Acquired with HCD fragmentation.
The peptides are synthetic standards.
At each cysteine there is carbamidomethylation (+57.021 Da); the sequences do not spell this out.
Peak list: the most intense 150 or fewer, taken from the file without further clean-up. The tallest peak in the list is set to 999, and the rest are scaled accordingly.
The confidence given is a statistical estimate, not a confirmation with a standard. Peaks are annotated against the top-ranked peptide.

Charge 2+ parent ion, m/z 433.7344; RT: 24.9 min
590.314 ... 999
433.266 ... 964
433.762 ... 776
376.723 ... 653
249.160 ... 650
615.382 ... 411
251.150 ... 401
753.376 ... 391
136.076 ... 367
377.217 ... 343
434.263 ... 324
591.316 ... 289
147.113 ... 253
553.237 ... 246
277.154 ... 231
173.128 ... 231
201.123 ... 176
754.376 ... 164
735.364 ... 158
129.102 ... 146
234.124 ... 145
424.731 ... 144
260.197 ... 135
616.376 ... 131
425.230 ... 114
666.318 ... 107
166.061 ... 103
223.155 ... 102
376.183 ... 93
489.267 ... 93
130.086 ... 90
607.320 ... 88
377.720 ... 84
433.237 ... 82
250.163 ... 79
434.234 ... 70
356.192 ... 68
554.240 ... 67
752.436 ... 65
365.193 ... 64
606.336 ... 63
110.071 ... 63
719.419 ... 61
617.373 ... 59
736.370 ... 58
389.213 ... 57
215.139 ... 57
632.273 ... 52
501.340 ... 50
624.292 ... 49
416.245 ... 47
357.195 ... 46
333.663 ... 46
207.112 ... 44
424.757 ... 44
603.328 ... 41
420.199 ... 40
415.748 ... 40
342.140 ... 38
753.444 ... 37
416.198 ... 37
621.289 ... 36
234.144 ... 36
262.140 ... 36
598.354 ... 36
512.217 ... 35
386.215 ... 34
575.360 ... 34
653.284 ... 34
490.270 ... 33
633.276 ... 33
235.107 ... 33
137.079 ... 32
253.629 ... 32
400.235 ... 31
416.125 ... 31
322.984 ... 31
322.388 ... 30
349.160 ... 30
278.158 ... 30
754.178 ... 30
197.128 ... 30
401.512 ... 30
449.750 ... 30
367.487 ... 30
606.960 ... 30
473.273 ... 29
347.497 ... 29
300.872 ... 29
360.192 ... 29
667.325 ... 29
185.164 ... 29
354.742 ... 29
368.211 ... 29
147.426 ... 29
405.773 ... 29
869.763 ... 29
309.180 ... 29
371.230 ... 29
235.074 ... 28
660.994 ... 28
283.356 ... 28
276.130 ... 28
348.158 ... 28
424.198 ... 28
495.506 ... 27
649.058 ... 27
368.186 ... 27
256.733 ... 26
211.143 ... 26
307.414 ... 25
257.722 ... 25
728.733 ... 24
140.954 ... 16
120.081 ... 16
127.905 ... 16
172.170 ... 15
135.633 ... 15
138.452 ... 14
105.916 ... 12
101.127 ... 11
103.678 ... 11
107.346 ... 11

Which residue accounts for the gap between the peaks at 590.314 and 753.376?
The gap comes to 163.062. The residue that fits is tyrosine (Y), residue mass 163.063.

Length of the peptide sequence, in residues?
Its length is 7 residues.

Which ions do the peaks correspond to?
147.11 = y1 | 262.14 = y2 | 376.18 = y3 | 489.27 = y4 | 590.31 = y5 | 753.38 = y6 | 277.15 = b2 | 129.10 = y1-18 | 130.09 = y1-17 | 735.36 = y6-18 | 368.19 = y6-18^2+ | 360.19 = b3-18 | 473.27 = b4-18 | 249.16 = a2 | 424.73 = precursor-18^2+ | 136.08 = imm Y | 137.08 = imm Y 13C | 250.16 = a2 13C | 278.16 = b2 13C | 425.23 = precursor-18^2+ 13C | 490.27 = y4 13C | 591.32 = y5 13C | 736.37 = y6-18 13C | 754.38 = y6 13C

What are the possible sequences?
LYTLNDK (confident, 99%)

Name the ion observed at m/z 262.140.
The identity of the m/z 262.140 peak is y2: the last 2 residues (DK), charge 1+.